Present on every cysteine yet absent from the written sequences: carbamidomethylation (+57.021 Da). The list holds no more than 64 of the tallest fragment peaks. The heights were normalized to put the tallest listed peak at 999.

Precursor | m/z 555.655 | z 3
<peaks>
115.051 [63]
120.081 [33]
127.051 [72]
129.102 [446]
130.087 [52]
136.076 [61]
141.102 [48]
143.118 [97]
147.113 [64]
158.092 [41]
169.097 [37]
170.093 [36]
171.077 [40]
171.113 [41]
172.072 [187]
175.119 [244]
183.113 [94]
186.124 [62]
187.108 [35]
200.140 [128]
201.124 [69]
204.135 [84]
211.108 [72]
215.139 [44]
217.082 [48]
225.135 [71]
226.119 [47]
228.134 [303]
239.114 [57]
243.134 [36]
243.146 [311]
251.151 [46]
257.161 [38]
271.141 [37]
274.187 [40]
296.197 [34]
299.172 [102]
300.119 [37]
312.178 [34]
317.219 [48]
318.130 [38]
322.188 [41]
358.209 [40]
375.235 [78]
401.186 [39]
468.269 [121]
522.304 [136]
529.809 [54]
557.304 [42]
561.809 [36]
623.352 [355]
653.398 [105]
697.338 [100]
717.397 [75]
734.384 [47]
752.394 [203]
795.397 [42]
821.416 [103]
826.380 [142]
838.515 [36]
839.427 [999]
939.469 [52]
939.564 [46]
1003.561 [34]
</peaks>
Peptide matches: {"INIAIHTGKPGM[+15.9949]VIGK": "85%"}
Chemical formula: C74H129N21O20S
Calculated monoisotopic mass: 1663.9443 Da
Share of listed intensity explained: 25%
Backbone bonds with an ion: 6 of 15
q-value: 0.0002
Precursor neutral mass: 1663.943 Da
Order not fixed by the main ion series: I1-N2, I3-H6, T7-K9, P10-V13
Fragment matches: y1-H2O+ (129.102); b2+ (228.134); a2+ (200.140); y7-CH4SO+ (653.398); y2+ (204.135); y7+ (717.397); b2-NH3+ (211.108); y1+ (147.113); y2-H2O+ (186.124); y1-NH3+ (130.087); y3+ (317.219); y10-CH4SO+ (939.564); y9-CH4SO+ (838.515); y11-H2O++ (561.809); y2-NH3+ (187.108); y10+ (1003.561)
Further peaks fit a co-eluting peptide: GGGVSETFTVR, charge 2, m/z 555.28; its peaks: b2+ (115.051); b3+ (172.072); y1+ (175.119); b4+ (271.141); y2+ (274.187); y3+ (375.235); y4+ (522.304); y5+ (623.352); y6+ (752.394); y7+ (839.427)

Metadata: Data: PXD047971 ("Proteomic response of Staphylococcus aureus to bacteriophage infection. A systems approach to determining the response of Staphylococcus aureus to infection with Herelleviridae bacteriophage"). Biological source: Staphylococcus aureus. The sample: strain: SA191REV (sequence type 239); material: cells; medium: LB. The digest was prepared with trypsin. Acquired on Q Exactive HF.